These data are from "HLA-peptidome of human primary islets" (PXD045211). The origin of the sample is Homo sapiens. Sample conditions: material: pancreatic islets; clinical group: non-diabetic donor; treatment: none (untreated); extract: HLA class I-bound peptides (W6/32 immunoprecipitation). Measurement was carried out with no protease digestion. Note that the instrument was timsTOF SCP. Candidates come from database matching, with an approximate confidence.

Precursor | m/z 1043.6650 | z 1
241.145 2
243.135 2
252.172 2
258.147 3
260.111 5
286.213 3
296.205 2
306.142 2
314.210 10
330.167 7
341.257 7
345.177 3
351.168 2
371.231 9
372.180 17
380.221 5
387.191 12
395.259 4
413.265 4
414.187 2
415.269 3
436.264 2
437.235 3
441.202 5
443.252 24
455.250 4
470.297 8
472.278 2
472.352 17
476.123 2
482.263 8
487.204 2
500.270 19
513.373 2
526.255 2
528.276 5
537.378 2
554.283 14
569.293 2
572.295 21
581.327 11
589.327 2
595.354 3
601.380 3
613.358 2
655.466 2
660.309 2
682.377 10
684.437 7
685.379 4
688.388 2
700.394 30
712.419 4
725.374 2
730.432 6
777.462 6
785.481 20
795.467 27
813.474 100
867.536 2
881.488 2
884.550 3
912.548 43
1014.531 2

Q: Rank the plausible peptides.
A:
#1 SLLEEKLVL (90%)

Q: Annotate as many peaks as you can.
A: 472.352 y4, 601.380 y5, 730.432 y6, 314.210 b3, 443.252 b4, 572.295 b5, 700.394 b6, 813.474 b7, 912.548 b8, 712.419 y6-H2O, 554.283 b5-H2O, 682.377 b6-H2O, 795.467 b7-H2O, 286.213 a3, 785.481 a7, 884.550 a8, 243.135 int LE, 258.147 int EK, 341.257 int KLV, 371.231 int EKL, 372.180 int LEE, 387.191 int EEK, 470.297 int EKLV, 500.270 int LEEK

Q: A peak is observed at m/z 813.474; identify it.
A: The peak at m/z 813.474 comes from b7, that is, the first 7 residues (SLLEEKL), charge 1+.

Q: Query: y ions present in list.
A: y4, y5 and y6.

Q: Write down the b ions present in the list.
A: b3, b4, b5, b6, b7 and b8.